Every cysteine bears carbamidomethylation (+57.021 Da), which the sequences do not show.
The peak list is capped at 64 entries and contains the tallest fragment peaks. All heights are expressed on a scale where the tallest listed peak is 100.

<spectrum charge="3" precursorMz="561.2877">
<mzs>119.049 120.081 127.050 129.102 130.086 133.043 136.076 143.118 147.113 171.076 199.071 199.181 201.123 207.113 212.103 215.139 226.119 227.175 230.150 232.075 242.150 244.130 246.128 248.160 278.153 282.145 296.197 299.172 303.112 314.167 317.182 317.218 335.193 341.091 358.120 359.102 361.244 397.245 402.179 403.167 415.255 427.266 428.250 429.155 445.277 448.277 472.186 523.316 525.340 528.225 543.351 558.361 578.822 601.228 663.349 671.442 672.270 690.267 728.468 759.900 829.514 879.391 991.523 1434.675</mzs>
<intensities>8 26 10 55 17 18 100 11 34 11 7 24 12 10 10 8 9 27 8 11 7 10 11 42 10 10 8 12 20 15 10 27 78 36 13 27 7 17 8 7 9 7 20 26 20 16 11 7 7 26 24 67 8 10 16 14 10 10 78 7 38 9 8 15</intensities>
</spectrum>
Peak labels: 147.113 [y1], 317.218 [y3], 445.277 [y4], 558.361 [y5], 671.442 [y6], 728.468 [y7], 829.514 [y8], 129.102 [y1-H2O], 130.086 [y1-NH3], 427.266 [y4-H2O], 428.250 [y4-NH3], 199.071 [b2-H2O], 359.102 [b3-H2O], 472.186 [b4-H2O], 601.228 [b5-H2O], 672.270 [b6-H2O], 199.181 [internal-II-CO], 227.175 [internal-II], 242.150 [internal-IQ], 299.172 [internal-IQG], 403.167 [internal-CLE], 133.043 [imm. C(cam)], 136.076 [imm. Y]
Shortlist:
* ESCLEAYTGIIQGLK (0.99)
Mods: only the fixed ones; Calculated mass: 1680.8393 Da; Precursor error: +1.2 ppm; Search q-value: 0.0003; Protein match: Importin N-terminal domain-containing protein (NEMVEDRAFT_v1g182805, A7RWP4); Protein's organism: Nematostella vectensis; Precursor neutral mass: 1680.841 Da

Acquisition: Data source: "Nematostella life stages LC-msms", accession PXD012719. The analysed material came from Nematostella vectensis. Digest: trypsin. Acquisition was done on Q Exactive. Fragment m/z values are singly charged equivalents where a charge could be assigned, and as recorded otherwise.